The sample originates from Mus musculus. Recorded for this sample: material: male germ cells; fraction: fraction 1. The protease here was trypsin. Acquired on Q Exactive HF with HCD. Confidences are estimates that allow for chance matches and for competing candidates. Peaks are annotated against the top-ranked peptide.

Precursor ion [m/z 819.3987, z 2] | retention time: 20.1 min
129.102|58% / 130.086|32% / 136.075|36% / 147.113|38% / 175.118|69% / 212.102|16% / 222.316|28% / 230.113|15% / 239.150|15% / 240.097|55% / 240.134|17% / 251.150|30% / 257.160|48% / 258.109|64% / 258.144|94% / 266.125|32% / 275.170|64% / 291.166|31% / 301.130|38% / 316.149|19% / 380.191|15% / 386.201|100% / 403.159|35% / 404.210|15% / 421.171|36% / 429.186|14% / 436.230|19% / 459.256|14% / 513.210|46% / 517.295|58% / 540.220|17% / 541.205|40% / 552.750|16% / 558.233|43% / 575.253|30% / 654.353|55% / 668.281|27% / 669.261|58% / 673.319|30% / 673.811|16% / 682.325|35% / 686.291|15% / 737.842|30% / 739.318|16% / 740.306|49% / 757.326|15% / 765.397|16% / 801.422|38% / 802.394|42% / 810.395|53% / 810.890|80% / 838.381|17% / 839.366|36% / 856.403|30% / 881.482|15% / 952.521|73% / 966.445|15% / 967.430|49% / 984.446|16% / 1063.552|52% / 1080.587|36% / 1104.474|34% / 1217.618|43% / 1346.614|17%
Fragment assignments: y1-H2O 129.102 | y1-NH3 130.086 | Imm-Y 136.075 | y1 147.113 | a2 230.113 | b2-H2O 240.097 | int. HL 251.150 | y2-H2O 257.160 | b2 258.109 | y2-NH3 258.144 | int. HQ 266.125 | y2 275.170 | int. YH 301.130 | int. HLE 380.191 | y3-H2O 386.201 | b3-H2O 403.159 | y3 404.210 | b3 421.171 | int. YHQ 429.186 | int. HQAV 436.230 | y4 517.295 | b4-H2O 540.220 | b4-NH3 541.205 | b9-NH3 2+ 552.750 | b4 558.233 | y5 654.353 | b5-H2O 668.281 | b5-NH3 669.261 | b11-H2O 2+ 673.319 | b11-NH3 2+ 673.811 | b11 2+ 682.325 | b5 686.291 | b12-NH3 2+ 737.842 | b6-H2O 739.318 | b6-NH3 740.306 | b6 757.326 | y6-NH3 765.397 | p-H2O 2+ 810.395 | p-NH3 2+ 810.890 | b7-H2O 838.381 | b7-NH3 839.366 | b7 856.403 | y7 881.482 | y8 952.521 | b8-H2O 966.445 | b8-NH3 967.430 | b8 984.446 | y9-NH3 1063.552 | y9 1080.587 | b9-NH3 1104.474 | y10 1217.618 | b11-NH3 1346.614
Peptide call: QEYHQAVQHLEQK (99%)
Mods: none
Monoisotopic mass: 1636.7958 Da
Precursor error: -7.9 ppm
Intensity explained: 84%
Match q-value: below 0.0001
Protein's organism: Mus musculus
Precursor neutral mass: 1636.783 Da